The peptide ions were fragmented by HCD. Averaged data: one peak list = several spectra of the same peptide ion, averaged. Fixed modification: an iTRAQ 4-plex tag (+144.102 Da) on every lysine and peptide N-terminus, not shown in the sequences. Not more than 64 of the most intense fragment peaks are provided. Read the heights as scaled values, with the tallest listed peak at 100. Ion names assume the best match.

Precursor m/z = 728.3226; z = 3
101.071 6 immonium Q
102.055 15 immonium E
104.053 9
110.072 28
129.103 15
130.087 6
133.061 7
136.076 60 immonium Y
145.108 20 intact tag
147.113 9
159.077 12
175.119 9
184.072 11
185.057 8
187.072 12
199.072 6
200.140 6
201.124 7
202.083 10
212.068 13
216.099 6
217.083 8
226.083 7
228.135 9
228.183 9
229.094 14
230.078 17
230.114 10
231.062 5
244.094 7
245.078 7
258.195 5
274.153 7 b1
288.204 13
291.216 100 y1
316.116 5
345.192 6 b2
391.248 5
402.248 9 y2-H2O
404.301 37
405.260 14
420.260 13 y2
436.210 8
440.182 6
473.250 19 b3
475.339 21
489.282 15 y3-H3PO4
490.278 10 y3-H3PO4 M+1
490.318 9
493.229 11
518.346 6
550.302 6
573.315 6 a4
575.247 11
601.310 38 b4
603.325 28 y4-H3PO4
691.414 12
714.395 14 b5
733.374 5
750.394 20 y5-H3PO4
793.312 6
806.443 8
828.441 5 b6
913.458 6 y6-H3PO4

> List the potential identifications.
EAQQINDDNYFNS(ph)EK
Conf.: almost certain